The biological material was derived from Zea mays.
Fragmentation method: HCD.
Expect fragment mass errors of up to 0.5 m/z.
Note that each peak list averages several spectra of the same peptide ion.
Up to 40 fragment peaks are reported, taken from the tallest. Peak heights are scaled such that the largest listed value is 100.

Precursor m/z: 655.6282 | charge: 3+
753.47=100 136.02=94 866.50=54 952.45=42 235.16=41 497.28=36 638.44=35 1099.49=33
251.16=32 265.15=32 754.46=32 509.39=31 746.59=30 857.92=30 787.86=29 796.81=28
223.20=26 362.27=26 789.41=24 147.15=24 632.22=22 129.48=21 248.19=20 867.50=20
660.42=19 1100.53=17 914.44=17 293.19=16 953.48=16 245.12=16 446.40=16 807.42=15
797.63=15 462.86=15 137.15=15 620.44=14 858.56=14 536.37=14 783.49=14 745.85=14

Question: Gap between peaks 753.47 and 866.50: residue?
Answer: The residue matching the gap of 113.03 is leucine or isoleucine (L/I), residue mass 113.08.

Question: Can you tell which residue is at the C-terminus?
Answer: Lysine, K.

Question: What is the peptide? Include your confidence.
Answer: YEPHFDYFLDEFNTK [0.99]

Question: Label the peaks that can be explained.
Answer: y1+ = 147.15; y2+ = 248.19; y3+ = 362.27; y4+ = 509.39; y5+ = 638.44; y6+ = 753.47; y7+ = 866.50; b2+ = 293.19; b6+ = 789.41; b7+ = 952.45; b8+ = 1099.49; y5-H2O+ = 620.44; a2+ = 265.15; Y immonium = 136.02; y6+ M+1 = 754.46; y7+ M+1 = 867.50; b7+ M+1 = 953.48; b8+ M+1 = 1100.53

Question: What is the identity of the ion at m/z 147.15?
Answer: The signal at m/z 147.15 is annotated y1+: the last residue (K), charge 1+.

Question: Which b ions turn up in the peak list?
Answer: b2, b6, b7 and b8.